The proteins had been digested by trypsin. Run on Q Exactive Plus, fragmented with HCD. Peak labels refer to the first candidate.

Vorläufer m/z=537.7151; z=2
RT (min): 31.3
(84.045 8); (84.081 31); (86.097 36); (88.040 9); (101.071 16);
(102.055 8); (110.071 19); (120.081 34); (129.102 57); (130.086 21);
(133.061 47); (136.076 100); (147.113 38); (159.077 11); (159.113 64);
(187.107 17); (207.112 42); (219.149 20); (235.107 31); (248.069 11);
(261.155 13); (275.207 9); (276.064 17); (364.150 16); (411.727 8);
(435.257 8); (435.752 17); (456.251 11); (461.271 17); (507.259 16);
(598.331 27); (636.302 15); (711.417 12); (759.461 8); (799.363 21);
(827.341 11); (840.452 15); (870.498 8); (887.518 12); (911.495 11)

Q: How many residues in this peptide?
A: It has 8 residues.

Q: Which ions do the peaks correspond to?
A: 84.045 [Imm-E-H2O], 84.081 [Imm-K-NH3], 86.097 [Imm-L/I], 88.040 [a1], 102.055 [Imm-E], 129.102 [y1-H2O], 130.086 [y1-NH3], 136.076 [Imm-Y], 147.113 [y1], 248.069 [a2], 276.064 [b2], 507.259 [y4], 636.302 [y5], 799.363 [y6]

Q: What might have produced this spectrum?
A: DC[Carbamidomethyl]YESC[Carbamidomethyl]LK
Confidence: 98%
Probably co-isolated: YAEIHSIGGK [z=2] - 235.107 [b2], 261.155 [y3], 364.150 [b3], 461.271 [y5], 598.331 [y6], 711.417 [y7], 840.452 [y8], 911.495 [y9]